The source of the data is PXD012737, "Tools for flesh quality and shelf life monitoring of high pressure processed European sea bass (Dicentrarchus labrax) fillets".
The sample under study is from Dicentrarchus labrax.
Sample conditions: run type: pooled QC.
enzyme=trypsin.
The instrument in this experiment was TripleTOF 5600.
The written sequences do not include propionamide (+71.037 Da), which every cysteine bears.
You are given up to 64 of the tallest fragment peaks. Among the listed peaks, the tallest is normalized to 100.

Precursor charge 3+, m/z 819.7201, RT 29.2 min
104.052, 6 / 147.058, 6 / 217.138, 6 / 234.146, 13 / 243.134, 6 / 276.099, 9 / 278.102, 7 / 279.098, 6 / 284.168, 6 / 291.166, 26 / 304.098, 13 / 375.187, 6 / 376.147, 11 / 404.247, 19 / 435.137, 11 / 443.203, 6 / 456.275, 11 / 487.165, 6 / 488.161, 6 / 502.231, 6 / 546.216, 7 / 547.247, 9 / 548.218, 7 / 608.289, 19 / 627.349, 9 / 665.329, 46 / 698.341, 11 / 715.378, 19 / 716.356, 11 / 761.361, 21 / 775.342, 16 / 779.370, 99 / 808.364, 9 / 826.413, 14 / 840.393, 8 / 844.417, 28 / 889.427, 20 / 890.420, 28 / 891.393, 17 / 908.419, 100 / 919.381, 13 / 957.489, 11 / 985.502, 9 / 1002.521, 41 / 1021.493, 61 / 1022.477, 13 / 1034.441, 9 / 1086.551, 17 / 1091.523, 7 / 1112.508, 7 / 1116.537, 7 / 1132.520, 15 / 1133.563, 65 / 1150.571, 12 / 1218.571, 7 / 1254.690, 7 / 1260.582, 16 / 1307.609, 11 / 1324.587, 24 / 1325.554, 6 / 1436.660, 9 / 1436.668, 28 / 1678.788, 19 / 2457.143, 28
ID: VKDIGNDFLMCEIENGGM[Oxidation]LGSK
Certainty: confident, 99%
PTMs: oxidation on M18 | Molecular formula: C103H169N27O36S3 | Calculated monoisotopic mass: 2456.1386 Da | Share of listed intensity explained: 71% | Backbone bonds with an ion: 13 of 21 | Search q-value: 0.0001
Labelled peaks: 104.05 [Imm-M] | 234.15 [y2] | 243.13 [EI internal] | 276.10 [CE-CO internal] | 291.17 [y3] | 304.10 [CE internal] | 404.25 [y4] | 435.14 [MCE internal] | 456.28 [b4] | 548.22 [LMCE internal] | 627.35 [b6] | 665.33 [y7] | 761.36 [y8-H2O] | 779.37 [y8] | 844.42 [y9-CH4SO] | 889.43 [b8] | 890.42 [y9-H2O] | 891.39 [y9-NH3] | 908.42 [y9] | 985.50 [b9-NH3] | 1002.52 [b9] | 1021.49 [y10] | 1112.51 [b20++] | 1116.54 [b10-NH3] | 1132.52 [y11-H2O] | 1133.56 [b10] | 1260.58 [y12-CH4SO] | 1307.61 [b11] | 1324.59 [y12] | 1436.66 [b12] | 1678.79 [b14] | 2457.14 [precursor]